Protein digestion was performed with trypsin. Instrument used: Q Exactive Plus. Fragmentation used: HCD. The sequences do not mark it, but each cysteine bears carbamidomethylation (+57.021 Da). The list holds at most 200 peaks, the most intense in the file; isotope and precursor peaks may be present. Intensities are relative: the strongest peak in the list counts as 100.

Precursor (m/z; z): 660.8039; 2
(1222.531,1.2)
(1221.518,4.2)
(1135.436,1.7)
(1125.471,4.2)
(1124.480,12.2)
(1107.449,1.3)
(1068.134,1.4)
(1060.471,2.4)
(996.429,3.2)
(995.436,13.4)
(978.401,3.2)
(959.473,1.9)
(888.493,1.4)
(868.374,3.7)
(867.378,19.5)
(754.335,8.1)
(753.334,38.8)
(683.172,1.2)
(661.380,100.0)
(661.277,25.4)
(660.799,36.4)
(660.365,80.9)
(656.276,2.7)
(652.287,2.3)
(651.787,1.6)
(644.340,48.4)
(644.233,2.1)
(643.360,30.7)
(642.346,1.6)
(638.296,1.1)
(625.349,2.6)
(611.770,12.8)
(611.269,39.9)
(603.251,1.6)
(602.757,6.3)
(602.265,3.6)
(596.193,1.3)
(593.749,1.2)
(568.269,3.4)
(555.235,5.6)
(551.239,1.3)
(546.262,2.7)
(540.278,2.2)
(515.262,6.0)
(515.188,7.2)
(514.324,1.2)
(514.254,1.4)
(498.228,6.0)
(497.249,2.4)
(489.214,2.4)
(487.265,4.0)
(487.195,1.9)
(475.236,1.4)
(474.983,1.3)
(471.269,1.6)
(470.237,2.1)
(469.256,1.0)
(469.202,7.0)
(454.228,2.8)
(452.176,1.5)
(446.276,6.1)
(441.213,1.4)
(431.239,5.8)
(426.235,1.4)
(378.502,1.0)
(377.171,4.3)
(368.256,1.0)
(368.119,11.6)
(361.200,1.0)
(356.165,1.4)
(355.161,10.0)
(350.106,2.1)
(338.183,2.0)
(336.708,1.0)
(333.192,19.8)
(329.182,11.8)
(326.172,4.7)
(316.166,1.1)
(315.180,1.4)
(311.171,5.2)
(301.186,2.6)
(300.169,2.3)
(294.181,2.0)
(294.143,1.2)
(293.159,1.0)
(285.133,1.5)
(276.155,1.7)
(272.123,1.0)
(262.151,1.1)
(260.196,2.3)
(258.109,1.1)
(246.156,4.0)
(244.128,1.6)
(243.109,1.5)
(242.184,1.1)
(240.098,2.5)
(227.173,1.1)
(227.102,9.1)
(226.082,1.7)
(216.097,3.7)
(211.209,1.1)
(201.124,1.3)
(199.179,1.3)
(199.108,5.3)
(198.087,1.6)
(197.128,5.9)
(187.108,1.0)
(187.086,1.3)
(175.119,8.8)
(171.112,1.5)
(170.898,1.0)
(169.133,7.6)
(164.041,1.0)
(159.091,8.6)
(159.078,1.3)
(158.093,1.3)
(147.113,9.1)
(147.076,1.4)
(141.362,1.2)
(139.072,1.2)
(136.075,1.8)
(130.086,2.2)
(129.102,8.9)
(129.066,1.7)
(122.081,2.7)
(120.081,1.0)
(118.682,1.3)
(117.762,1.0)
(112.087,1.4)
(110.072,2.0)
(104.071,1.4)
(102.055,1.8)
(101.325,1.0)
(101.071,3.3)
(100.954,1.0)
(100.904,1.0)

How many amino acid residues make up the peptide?
It contains 11 residues.

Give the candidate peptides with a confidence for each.
1. VPEQNPTGCYR: 99%

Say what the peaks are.
175.119 [y1], 338.183 [y2], 555.235 [y4], 656.276 [y5], 753.334 [y6], 377.171 [y6++], 867.378 [y7], 995.436 [y8], 1124.480 [y9], 611.269 [y10++], 197.128 [b2], 326.172 [b3], 454.228 [b4], 568.269 [b5], 158.093 [y1-NH3], 978.401 [y8-NH3], 489.214 [y8-H2O++], 1107.449 [y9-NH3], 602.265 [y10-H2O++], 602.757 [y10-NH3++], 169.133 [a2], 426.235 [a4], 540.278 [a5], 652.287 [parent-NH3++], 660.799 [parent++], 355.161 [int. PEQ], 469.202 [int. PEQN], 101.071 [imm. Q], 102.055 [imm. E], 112.087 [imm. R-NH3], 136.075 [imm. Y], 356.165 [int. PEQ isotope], 611.770 [y10++ isotope], 754.335 [y6 isotope], 868.374 [y7 isotope]

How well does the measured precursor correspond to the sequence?
m/z calculated: 660.8037. Resulting error: +0.3 ppm.

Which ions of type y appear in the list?
y1, y2, y4, y5, y6, y7, y8, y9 and y10.